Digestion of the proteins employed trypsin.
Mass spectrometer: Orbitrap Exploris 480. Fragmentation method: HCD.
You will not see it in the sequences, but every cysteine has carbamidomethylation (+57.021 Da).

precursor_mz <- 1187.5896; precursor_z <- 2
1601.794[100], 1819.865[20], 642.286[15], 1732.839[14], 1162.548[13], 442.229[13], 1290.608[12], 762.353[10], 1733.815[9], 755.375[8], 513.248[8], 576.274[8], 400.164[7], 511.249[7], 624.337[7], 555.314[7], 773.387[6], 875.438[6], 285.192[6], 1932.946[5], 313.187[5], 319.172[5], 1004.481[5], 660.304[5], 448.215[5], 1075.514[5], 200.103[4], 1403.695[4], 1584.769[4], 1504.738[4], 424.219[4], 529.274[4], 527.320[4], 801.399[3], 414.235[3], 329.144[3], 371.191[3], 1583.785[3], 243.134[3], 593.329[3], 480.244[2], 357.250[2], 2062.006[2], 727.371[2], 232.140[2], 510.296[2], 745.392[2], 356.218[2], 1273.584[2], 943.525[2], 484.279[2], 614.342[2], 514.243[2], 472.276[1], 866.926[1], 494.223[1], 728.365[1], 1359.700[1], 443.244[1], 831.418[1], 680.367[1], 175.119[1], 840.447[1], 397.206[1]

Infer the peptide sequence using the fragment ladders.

Given a precursor m/z of 1187.5896 and a charge of 2+, the neutral mass equals 2373.165 Da.

With water plus a proton (19.018) as the starting point, the y ladder from the C-terminus reads:
y1 175.119: +156.101 = R
y2 232.140: +57.021 = G
y3 319.172: +87.032 = S
y4 448.215: +129.043 = E
y5 576.274: +128.059 = Q
y6 762.353: +186.079 = W
y7 875.438: +113.085 = L/I
y8 1004.481: +129.043 = E
y9 1075.514: +71.033 = A
y10 1162.548: +87.034 = S
y11 1290.608: +128.060 = Q
y12 1403.695: +113.087 = L/I
y13 1504.738: +101.043 = T
y14 1601.794: +97.056 = P
y15 1732.839: +131.045 = M
y16 1819.865: +87.026 = S
y17 1932.946: +113.081 = L/I
y18 2062.006: +129.060 = E
MH+ minus the last y ion: 312.17 = an open gap

For the b series, read from the N-terminus and start from a proton (1.007):
b(n) 200.103: +199.096 = possibly A + Q (order not shown)
b(n) 313.187: +113.084 = L/I
b(n) 442.229: +129.042 = E
b(n) 555.314: +113.085 = L/I
b(n) 773.387: +218.073 = possibly A + M(+15.99), or M + S (order not shown)

Together the steps give <gap 199.096>LELSMPTLQSAELWQESGR, with each open stretch written as its mass. Each L may be isoleucine.

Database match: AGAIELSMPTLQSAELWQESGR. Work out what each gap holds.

The gap of 199.096 is AGA, calculated 199.096.
Its calculated mass is 2373.163 Da, and the precursor gives 2373.165.

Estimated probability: 99%
Ion assignments: 1601.794 (y14), 1819.865 (y16), 1732.839 (y15), 1162.548 (y10), 442.229 (b5), 1290.608 (y11), 762.353 (y6), 755.375 (b8-H2O), 576.274 (y5), 624.337 (b7-H2O), 555.314 (b6), 773.387 (b8), 875.438 (y7), 285.192 (a4), 1932.946 (y17), 313.187 (b4), 319.172 (y3), 1004.481 (y8), 448.215 (y4), 1075.514 (y9), 200.103 (b3), 1403.695 (y12), 1584.769 (y14-NH3), 1504.738 (y13), 424.219 (b5-H2O), 527.320 (a6), 801.399 (y14++), 414.235 (a5), 371.191 (int. GAIE), 1583.785 (y14-H2O), 243.134 (int. IE), 2062.006 (y18), 232.140 (y2), 745.392 (a8), 356.218 (int. IEL), 1273.584 (y11-NH3), 866.926 (y15++), 175.119 (y1)